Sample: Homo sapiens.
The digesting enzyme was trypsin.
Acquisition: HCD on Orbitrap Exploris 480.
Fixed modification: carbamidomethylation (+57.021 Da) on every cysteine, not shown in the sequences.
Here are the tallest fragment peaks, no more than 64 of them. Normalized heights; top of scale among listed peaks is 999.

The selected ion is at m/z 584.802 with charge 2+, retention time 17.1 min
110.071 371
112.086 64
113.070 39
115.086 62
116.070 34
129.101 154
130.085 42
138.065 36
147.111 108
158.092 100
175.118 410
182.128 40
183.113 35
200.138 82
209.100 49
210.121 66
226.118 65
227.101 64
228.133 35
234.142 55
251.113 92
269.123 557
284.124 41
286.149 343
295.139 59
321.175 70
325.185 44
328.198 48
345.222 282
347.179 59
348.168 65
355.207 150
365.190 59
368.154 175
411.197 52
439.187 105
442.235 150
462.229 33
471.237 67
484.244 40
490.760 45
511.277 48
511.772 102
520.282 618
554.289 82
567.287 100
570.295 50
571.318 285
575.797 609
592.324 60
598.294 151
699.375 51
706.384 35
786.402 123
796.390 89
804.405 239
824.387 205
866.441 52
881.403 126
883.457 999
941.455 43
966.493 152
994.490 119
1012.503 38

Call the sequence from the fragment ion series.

Precursor record: m/z 584.802 | charge 2+ | neutral mass 1167.589 Da.

y series, C-terminal end first, starting from the mass of water plus a proton (19.018):
y1 175.118: +156.100 = R
y3 345.222: +170.104 = a gap consistent with A + V, or G + L/I
y5 571.318: +226.096 = a gap consistent with E + P
y6 699.375: +128.057 = Q
y7 786.402: +87.027 = S
y8 883.457: +97.055 = P
The gap from the last y ion to the whole peptide (MH+) is 285.14, which corresponds to a gap consistent with E + R, or V + W

Series: b; read from: N-terminus; start: a proton (1.007):
b2 286.149: +285.142 = a gap consistent with E + R, or V + W
b 598.294: +312.145 = an unread stretch
b 824.387: +226.093 = a gap consistent with E + P
b 881.403: +57.016 = G
b 994.490: +113.087 = L/I
Beyond the last b ion, up to the whole peptide (MH+, less water): 156.10 = R

These singly charged ions give only part of the sequence: [285.142]PSQ[226.093]GLR. Read L as L or I.

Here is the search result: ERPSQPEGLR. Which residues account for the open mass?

285.142 Da is ER, whose residues add up to 285.144.
226.093 Da is PE, whose residues add up to 226.095.
The peptide's calculated mass is 1167.600 Da.

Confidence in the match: almost certain, 99%
Ions assigned: 112.086 (R-NH3 immonium), 158.092 (y(1)-NH3), 175.118 (y(1)), 226.118 (QP internal), 227.101 (PE internal), 269.123 (b(2)-NH3), 284.124 (PEG internal), 286.149 (b(2)), 328.198 (y(3)-NH3), 345.222 (y(3)), 355.207 (a(3)), 365.190 (b(3)-H2O), 442.235 (y(8)^2), 511.277 (y(9)-H2O^2), 511.772 (y(9)-NH3^2), 520.282 (y(9)^2), 554.289 (y(5)-NH3), 570.295 (a(5)), 571.318 (y(5)), 575.797 (precursor-H2O^2), 598.294 (b(5)), 699.375 (y(6)), 786.402 (y(7)), 796.390 (a(7)), 824.387 (b(7)), 866.441 (y(8)-NH3), 881.403 (b(8)), 883.457 (y(8)), 966.493 (a(9)), 994.490 (b(9))